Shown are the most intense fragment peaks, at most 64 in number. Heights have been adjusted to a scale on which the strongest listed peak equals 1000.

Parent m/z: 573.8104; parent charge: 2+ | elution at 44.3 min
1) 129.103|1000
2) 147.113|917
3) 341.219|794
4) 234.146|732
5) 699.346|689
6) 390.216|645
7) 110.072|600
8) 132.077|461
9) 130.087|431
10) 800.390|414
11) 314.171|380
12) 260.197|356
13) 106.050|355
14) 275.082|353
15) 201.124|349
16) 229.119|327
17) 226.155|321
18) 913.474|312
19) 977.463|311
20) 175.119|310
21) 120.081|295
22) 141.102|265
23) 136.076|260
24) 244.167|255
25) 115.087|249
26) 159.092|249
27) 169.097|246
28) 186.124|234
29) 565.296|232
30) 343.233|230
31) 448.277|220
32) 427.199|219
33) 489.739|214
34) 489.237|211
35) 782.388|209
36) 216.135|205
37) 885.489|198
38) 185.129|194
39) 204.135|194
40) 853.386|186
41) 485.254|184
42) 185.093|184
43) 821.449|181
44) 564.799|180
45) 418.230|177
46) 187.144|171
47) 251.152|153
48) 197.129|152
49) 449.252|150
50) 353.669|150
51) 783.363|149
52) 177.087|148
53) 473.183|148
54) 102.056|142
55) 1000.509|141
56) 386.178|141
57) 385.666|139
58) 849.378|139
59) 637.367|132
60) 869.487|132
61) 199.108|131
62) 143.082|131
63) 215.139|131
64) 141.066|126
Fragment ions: y1-H2O (129.103), y1-NH3 (130.087), y1 (147.113), y2-H2O (216.135), y2 (234.146), internal DVV (314.171), b3 (386.178), y4 (448.277), parent-H2O(2+) (564.799), parent-NH3(2+) (565.296), b6 (699.346), b7-H2O (782.388), b7-NH3 (783.363), b7 (800.390), b8 (913.474), b9 (1000.509)
Candidate sequences:
1. RNDVVDTLSK, 0.99
Modified residues: none | Monoisotopic mass: 1145.6041 Da | Error: +1.9 ppm | Intensity explained: 35% | Bonds covered: 5 of 9 | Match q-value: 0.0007 | Neutral mass: 1145.606 Da | Residues whose order the peaks leave open: R1-D3, V4-D6

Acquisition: Protease used: trypsin. How were the ions fragmented? By HCD.